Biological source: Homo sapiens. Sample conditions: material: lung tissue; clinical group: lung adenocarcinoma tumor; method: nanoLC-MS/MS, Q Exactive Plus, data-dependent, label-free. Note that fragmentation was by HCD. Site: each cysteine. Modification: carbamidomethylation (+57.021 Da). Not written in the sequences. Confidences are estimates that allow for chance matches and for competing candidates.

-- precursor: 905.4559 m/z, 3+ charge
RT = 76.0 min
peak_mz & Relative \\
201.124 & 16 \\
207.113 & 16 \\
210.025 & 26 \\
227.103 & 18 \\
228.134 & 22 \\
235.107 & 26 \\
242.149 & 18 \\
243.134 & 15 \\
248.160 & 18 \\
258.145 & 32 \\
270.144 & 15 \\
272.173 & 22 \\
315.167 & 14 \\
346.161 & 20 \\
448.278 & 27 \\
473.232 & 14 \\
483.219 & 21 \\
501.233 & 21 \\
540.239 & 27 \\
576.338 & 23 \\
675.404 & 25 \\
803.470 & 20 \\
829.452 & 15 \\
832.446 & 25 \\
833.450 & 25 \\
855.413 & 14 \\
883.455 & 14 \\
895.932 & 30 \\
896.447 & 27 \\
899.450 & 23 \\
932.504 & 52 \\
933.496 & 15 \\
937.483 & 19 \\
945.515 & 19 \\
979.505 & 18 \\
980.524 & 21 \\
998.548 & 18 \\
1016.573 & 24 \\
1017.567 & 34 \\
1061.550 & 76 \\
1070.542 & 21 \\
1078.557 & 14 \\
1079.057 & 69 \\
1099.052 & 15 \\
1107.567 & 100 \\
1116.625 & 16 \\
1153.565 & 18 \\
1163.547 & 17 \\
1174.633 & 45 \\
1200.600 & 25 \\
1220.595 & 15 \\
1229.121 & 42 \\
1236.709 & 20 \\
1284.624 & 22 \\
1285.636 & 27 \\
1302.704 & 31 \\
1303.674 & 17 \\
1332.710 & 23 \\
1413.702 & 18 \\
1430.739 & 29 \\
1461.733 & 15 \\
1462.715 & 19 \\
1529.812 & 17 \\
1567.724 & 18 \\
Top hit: SGLGGEGPGESEKVQQLEEQVQSLTK
Certainty: near certain, 99%
Modifications: none | Formula: C113H188N32O45 | Calculated monoisotopic mass: 2713.3406 Da | Precursor error: +1.9 ppm | Bonds covered: 18 of 25 | Protein: EMILIN-1 (EMILIN1, Q9Y6C2) | Observed mass: 2713.346 Da | Residues whose order the peaks leave open: S1-G2, G5-E6, P8-E10, S11-E12, S23-L24, T25-K26
Assignments: 201.124 -> int SL, 228.134 -> int VQ, 242.149 -> int QL, 243.134 -> int LE, 248.160 -> y2, 258.145 -> b3, 315.167 -> b4, 448.278 -> y4, 483.219 -> b6-H2O, 501.233 -> b6, 540.239 -> b7-H2O, 576.338 -> y5, 675.404 -> y6, 803.470 -> y7, 829.452 -> y14 2+, 899.450 -> parent-H2O 3+, 932.504 -> y8, 937.483 -> y16 2+, 1061.550 -> y9, 1070.542 -> y19-NH3 2+, 1079.057 -> y19 2+, 1099.052 -> y20-NH3 2+, 1107.567 -> y20 2+, 1174.633 -> y10, 1200.600 -> y22 2+, 1220.595 -> y23-NH3 2+, 1229.121 -> y23 2+, 1284.624 -> b14, 1285.636 -> y24 2+, 1302.704 -> y11, 1413.702 -> y12-NH3, 1430.739 -> y12, 1529.812 -> y13